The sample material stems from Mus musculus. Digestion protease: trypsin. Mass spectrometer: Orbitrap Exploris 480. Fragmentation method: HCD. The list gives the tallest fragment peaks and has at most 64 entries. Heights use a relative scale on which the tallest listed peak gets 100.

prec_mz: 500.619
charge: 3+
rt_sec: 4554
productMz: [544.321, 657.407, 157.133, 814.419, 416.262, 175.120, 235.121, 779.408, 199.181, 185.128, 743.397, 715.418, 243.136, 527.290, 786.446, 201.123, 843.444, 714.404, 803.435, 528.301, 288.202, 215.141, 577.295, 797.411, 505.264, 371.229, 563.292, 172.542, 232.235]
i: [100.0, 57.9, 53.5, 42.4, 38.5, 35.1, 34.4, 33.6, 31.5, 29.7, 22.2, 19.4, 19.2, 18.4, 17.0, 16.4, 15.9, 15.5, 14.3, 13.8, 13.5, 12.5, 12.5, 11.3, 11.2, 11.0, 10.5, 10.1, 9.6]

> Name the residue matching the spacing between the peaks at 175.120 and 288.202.
Gap: 113.082 | Match: leucine or isoleucine (L/I) | Residue mass: 113.084

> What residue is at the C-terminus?
R, arginine.

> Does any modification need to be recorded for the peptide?
No.

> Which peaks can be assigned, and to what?
y1+ 175.120
y2+ 288.202
y3+ 416.262
y4+ 544.321
y5+ 657.407
y6+ 786.446
b3+ 371.229
b6+ 714.404
b7+ 843.444
y4-NH3+ 527.290
EL-CO internal 215.141
EL internal 243.136

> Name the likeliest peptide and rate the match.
{"IKELETEIQQLR": "confident"}

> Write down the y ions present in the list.
y1, y2, y3, y4, y5 and y6.

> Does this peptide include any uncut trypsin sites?
Uncut after K2; total 1.

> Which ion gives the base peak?
The peak at m/z 544.321 belongs to y4+, i.e. the last 4 residues (QQLR), charge 1+.